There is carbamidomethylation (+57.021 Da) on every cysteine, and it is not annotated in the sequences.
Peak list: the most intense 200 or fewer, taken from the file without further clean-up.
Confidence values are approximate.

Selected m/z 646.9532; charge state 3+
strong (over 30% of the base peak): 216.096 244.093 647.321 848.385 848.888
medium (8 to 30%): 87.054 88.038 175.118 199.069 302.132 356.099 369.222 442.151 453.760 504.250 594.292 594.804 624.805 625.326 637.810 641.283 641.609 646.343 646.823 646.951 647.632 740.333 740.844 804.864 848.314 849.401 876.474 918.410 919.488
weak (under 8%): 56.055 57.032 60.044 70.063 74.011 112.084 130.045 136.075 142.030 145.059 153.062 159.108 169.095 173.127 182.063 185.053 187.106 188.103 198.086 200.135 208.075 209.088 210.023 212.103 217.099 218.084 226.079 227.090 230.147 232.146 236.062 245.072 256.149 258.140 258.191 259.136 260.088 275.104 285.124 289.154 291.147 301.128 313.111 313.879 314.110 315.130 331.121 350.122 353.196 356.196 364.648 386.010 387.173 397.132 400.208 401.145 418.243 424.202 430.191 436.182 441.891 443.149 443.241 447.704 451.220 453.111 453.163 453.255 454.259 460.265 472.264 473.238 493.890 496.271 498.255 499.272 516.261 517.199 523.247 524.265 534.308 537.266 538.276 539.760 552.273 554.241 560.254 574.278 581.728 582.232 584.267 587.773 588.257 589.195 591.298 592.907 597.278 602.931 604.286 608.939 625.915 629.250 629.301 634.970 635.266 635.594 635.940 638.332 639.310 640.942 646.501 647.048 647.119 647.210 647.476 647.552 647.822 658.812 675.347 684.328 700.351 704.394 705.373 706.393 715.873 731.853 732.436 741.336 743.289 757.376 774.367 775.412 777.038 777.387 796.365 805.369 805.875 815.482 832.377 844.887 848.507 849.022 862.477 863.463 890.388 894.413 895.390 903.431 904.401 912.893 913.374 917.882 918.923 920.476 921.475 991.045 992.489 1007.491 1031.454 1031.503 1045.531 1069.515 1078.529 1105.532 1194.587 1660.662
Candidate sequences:
1. NESEYERPSYGEEPPR (prob. 0.99)
Elemental formula: C82H119N23O32; Calculated monoisotopic mass: 1937.8391 Da; Precursor error: -0.7 ppm; Share of listed intensity explained: 28%; Cleavages seen: 11 of 15; Precursor neutral mass: 1937.838 Da
Identified fragments: 848.385: y14++; 216.096: a2; 244.093: b2; 848.888: y14++ isotope; 369.222: y3; 646.951: precursor+++; 641.283: precursor-NH3+++; 804.864: y13++; 594.292: y10++; 87.054: a1; 175.118: y1; 442.151: b4-H2O; 740.333: y12++; 226.079: b2-H2O; 684.328: y6; 60.044: Imm-S; 805.369: y13++ isotope; 805.875: y13++ 2nd isotope; 70.063: Imm-P; 424.202: y7++; 608.939: y15+++; 136.075: Imm-Y; 313.111: b3-H2O; 498.255: y4; 658.812: y11++; 331.121: b3; 640.942: precursor-H2O+++; 217.099: a2 isotope; 912.893: y15++; 796.365: y13-NH3++; 904.401: y15-NH3++

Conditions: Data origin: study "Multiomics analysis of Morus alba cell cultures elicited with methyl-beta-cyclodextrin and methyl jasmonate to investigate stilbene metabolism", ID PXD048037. organism=Morus alba. Sample conditions: material: suspension culture cells; extract: total protein, phenol extraction, tryptic digest. The peptides result from digestion with trypsin. The peptide ions were fragmented by CID; the mass spectrometer was 6550 iFunnel Q-TOF LC/MS.